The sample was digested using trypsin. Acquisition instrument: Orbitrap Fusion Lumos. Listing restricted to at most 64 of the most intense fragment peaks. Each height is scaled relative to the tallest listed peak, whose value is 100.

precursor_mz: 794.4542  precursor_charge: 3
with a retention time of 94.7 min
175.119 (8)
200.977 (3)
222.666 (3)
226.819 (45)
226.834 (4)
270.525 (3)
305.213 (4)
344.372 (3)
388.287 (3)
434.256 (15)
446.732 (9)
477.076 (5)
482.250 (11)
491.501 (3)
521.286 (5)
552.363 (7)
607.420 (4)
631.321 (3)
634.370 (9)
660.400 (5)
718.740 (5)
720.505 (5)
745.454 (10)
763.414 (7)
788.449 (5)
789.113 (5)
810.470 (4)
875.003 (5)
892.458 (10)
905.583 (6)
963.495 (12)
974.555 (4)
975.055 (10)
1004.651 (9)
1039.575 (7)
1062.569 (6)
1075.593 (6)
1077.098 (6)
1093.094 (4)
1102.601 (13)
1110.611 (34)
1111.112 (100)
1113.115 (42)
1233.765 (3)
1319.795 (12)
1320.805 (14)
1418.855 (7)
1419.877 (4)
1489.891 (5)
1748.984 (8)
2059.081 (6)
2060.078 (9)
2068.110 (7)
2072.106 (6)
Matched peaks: 175.119 (y1), 607.420 (y2), 720.505 (y3), 905.583 (y5), 1004.651 (y6), 552.363 (y7^2), 1319.795 (y9), 660.400 (y9^2), 1418.855 (y10), 1489.891 (y11), 745.454 (y11^2), 974.555 (y15^2), 434.256 (b1), 521.286 (b2), 634.370 (b3), 763.414 (b4), 892.458 (b5), 963.495 (b6), 1062.569 (b7), 788.449 (precursor-18^3), 305.213 (tag ion), 1320.805 (y9 iso1)
Candidate sequences: {"(+304.21)-ESIEEAVSEVVNALK(+304.21)R": "99%"}
Elemental formula: C91[13C]14H179N23[15N]4O34
Theoretical neutral mass: 2380.3459 Da
Intensity explained: 31%
Neutral mass: 2380.341 Da
Order not shown by the fragments: S8-E9, N12-A13